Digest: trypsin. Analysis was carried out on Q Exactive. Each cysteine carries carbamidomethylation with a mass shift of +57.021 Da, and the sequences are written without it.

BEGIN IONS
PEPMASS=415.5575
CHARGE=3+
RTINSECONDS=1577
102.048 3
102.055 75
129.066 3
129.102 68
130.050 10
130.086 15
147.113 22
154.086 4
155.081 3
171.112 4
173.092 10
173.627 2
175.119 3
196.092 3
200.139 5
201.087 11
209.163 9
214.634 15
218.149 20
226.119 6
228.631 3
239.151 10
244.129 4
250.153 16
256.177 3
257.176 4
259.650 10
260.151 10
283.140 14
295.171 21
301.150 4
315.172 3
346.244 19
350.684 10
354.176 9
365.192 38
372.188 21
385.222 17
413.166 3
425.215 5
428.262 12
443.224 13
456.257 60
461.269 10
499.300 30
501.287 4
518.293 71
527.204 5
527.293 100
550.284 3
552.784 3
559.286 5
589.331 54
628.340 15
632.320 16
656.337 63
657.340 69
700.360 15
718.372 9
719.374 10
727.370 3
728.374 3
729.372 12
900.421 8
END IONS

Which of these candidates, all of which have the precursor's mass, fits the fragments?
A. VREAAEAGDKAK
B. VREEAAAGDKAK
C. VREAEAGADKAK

A = VREAAEAGDKAK.

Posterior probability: 0.99
Fragment matches:
  102.055 immonium E
  129.066 internal-AG
  129.102 y1-H2O+
  130.086 y1-NH3+
  147.113 y1+
  173.092 internal-EA-CO
  173.627 y3++
  200.139 y2-H2O+
  201.087 internal-EA
  218.149 y2+
  228.631 b4++
  239.151 b2-NH3+
  244.129 internal-DK
  256.177 b2+
  259.650 y5++
  295.171 y6++
  301.150 internal-GDK
  346.244 y3+
  350.684 y7-H2O++
  372.188 internal-AGDK
  385.222 b3+
  428.262 a4+
  456.257 b4+
  461.269 y4+
  499.300 a5+
  518.293 y5+
  527.293 b5+
  589.331 y6+
  628.340 a6+
  656.337 b6+
  700.360 y7-H2O+
  718.372 y7+
  727.370 b7+